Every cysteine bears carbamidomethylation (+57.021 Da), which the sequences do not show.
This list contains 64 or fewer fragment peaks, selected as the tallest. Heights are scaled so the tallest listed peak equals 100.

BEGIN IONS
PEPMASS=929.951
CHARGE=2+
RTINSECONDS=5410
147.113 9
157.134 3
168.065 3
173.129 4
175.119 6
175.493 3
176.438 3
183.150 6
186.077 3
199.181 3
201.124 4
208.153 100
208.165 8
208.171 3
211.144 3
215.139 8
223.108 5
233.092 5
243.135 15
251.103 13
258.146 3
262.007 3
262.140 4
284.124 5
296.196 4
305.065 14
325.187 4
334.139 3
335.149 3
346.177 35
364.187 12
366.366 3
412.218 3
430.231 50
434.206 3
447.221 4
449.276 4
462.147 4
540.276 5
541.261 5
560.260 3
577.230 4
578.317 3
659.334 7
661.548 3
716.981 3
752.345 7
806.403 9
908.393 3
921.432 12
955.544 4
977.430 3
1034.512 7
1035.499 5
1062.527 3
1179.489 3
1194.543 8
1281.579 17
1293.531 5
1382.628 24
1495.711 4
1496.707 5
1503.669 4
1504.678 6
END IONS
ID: YSIITSCLDFTQPADK
Confidence: secure, 99%
Modified residues: only the fixed ones; Chemical formula: C82H127N19O28S; Explained intensity: 50%; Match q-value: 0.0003; Taxon: Mus musculus; Specificity: one end was not made by the enzyme; Residues the ladder does not order: Y1-S2, T11-Q12, P13-A14
Peak assignments: {"y(1)": 147.113, "internal SI-CO": 173.129, "internal SI": 201.124, "internal IT": 215.139, "a(2)": 223.108, "b(2)-H2O": 233.092, "b(2)": 251.103, "y(2)": 262.140, "internal PAD": 284.124, "b(3)-H2O": 346.177, "b(3)": 364.187, "y(4)-H2O": 412.218, "y(4)": 430.231, "y(5)-H2O": 540.276, "y(5)-NH3": 541.261, "b(5)": 578.317, "y(6)": 659.334, "y(7)": 806.403, "y(8)": 921.432, "y(9)": 1034.512, "y(10)": 1194.543, "y(11)": 1281.579, "y(12)": 1382.628, "y(13)": 1495.711, "y(13) 13C": 1496.707}

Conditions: Species of origin: Mus musculus. Conditions of this sample: material: cerebrospinal fluid. The peptides come from proteins digested with trypsin. Fragment spectra were generated by HCD and measured on Q Exactive HF.